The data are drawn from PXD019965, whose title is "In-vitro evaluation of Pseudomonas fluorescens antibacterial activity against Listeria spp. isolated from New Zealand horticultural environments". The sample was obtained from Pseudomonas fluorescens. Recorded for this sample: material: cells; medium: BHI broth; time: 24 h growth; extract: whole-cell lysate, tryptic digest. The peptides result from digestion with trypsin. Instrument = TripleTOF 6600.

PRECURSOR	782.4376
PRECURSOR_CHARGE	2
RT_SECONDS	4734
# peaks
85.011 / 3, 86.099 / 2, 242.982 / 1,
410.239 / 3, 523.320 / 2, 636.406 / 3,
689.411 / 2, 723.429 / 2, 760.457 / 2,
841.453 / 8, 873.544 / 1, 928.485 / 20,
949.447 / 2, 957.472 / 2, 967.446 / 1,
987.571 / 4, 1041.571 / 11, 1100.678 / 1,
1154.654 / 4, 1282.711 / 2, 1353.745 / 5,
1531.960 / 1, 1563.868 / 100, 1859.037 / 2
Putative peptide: PLAQLISPQQLAER
Est. probability: 90%
Mods: none | Molecular formula: C69H118N20O21 | Calculated monoisotopic mass: 1562.8780 Da | Precursor error: -11.1 ppm | Intensity explained: 32% | Bond coverage: 6 of 13 | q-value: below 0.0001 | Stretches of unproven order: P1-L2, P8-R14
Annotation:
* 86.099 = immonium L/I
* 410.239 = b4
* 523.320 = b5
* 636.406 = b6
* 841.453 = y7
* 928.485 = y8
* 1041.571 = y9
* 1154.654 = y10
* 1282.711 = y11
* 1353.745 = y12